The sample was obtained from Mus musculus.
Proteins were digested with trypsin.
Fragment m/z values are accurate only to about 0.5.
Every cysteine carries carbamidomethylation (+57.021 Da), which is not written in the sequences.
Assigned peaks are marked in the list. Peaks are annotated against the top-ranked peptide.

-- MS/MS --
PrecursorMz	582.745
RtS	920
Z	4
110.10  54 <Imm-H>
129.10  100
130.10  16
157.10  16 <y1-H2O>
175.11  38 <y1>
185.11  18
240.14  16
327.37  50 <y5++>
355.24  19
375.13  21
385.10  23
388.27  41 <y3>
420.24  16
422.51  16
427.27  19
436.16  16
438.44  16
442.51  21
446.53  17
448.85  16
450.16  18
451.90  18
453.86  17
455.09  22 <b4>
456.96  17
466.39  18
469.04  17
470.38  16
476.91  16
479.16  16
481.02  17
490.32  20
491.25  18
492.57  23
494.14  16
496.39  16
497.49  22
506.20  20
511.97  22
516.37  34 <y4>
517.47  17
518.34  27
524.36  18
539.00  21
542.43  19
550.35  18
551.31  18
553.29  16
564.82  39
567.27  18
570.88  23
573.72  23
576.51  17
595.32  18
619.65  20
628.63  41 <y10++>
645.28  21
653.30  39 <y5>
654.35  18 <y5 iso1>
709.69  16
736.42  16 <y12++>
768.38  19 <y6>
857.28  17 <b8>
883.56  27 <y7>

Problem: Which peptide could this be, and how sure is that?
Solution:
#1 DDSHSAEDSEDEKDDHKNVR - 0.99

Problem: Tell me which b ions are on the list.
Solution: b4 and b8.

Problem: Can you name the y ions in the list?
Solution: y1, y3, y4, y5, y6, y7, y10 and y12.

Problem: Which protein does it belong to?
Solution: Nuclear ubiquitous casein and cyclin-dependent kinase substrate 1 (Nucks1, Q80XU3), residues 71 to 90.